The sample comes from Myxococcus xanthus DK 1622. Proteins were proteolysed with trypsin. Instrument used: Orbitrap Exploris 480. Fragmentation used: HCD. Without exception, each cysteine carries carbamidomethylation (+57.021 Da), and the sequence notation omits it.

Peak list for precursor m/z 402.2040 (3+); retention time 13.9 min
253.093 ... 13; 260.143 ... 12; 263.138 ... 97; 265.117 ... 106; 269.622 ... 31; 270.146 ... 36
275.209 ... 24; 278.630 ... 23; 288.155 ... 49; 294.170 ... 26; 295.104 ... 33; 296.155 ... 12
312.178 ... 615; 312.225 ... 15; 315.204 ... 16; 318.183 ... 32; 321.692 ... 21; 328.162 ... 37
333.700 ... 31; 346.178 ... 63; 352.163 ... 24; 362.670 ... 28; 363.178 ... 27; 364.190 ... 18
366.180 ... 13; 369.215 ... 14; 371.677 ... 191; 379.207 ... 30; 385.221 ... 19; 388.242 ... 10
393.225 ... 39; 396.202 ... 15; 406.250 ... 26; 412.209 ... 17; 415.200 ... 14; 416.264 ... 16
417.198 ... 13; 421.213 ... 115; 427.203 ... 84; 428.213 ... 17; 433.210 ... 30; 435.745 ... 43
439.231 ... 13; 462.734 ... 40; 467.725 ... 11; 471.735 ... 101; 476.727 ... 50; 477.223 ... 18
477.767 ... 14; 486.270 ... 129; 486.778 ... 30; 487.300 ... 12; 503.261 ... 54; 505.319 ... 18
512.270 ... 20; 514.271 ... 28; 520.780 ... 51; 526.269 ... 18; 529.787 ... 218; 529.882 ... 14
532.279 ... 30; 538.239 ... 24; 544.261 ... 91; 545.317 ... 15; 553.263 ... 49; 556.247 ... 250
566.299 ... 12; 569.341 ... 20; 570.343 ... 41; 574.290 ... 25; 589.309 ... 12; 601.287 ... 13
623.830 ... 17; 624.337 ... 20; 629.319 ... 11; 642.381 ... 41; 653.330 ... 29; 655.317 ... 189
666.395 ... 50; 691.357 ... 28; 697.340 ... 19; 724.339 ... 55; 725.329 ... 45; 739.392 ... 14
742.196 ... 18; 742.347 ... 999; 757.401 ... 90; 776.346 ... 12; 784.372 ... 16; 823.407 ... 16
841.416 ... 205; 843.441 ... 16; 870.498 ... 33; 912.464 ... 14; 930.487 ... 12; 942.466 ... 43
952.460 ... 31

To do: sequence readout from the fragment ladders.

The neutral mass of the precursor (m/z 402.2040, 3+) is 1203.590 Da.

y series from the C-terminal end, starting value H2O + H+ (19.018):
y2 312.178: +293.160 = a gap (could be H + R, in either order)
y3 427.203: +115.025 = D
y4 556.247: +129.044 = E
y5 655.317: +99.070 = V
y6 742.347: +87.030 = S
y7 841.416: +99.069 = V
y8 942.466: +101.050 = T
Between the last y ion and the whole peptide (MH+): 262.13 = a gap (could be V + Y, in either order)

b ladder, read from the N-terminal end, beginning with a proton (1.007):
b2 263.138: +262.131 = a gap (could be V + Y, in either order)
b3 364.190: +101.052 = T

Combined: <262.131>TVSVED<293.160>. These steps give only the mass of each gap.

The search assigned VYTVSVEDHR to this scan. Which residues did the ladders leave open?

262.131 = VY (calculated 262.132)
293.160 = HR (calculated 293.160)
The peptide's calculated mass is 1203.588 Da.

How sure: confident
Ion assignments:
DH internal: 253.093
b(2): 263.138
YT internal: 265.117
y(4)-H2O++: 269.622
TVS-H2O internal: 270.146
y(4)++: 278.630
TVS internal: 288.155
y(2)-H2O: 294.170
y(2): 312.178
y(5)++: 328.162
b(3)-H2O: 346.178
y(6)-H2O++: 362.670
b(3): 364.190
y(6)++: 371.677
precursor-H2O+++: 396.202
y(7)-H2O++: 412.209
y(7)++: 421.213
y(3): 427.203
y(8)-H2O++: 462.734
y(8)++: 471.735
b(5)-H2O: 532.279
y(4)-H2O: 538.239
y(9)-H2O++: 544.261
y(9)++: 553.263
y(4): 556.247
y(5): 655.317
y(6)-H2O: 724.339
y(6)-NH3: 725.329
y(6): 742.347
y(7)-H2O: 823.407
y(7): 841.416
y(8): 942.466